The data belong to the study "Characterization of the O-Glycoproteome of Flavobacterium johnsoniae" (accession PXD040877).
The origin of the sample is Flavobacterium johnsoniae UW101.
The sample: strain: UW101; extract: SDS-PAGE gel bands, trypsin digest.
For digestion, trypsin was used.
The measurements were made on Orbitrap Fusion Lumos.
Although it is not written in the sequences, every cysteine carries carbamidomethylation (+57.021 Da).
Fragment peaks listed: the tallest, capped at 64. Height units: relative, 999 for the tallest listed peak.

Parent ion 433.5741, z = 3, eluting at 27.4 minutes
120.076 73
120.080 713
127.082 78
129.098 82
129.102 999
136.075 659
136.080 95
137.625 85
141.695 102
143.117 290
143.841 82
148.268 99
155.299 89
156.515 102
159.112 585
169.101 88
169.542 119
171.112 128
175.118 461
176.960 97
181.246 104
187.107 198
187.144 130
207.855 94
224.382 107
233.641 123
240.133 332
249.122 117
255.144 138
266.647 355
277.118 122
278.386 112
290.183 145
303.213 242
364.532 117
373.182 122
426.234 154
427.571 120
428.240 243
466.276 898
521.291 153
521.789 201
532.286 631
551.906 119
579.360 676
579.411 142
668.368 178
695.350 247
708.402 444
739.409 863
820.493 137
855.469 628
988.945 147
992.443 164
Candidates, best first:
1. EKSVFEIYKR (prob. 99%)
PTMs: none | Formula: C60H95N15O17 | Error: -2.0 ppm | Matched intensity: 51% | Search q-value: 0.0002 | Measured neutral mass: 1297.700 Da
Marked peaks: {"120.08": "Imm-F", "136.08": "Imm-Y", "159.11": "int. SV-CO", "175.12": "y1", "187.11": "int. SV", "233.64": "y3^2", "240.13": "b2-H2O", "249.12": "int. FE-CO", "277.12": "int. FE", "290.18": "y4^2", "303.21": "y2", "426.23": "b4-H2O", "427.57": "p-H2O^3", "428.24": "y6^2", "466.28": "y3", "521.29": "y8^2", "579.36": "y4", "708.40": "y5", "855.47": "y6"}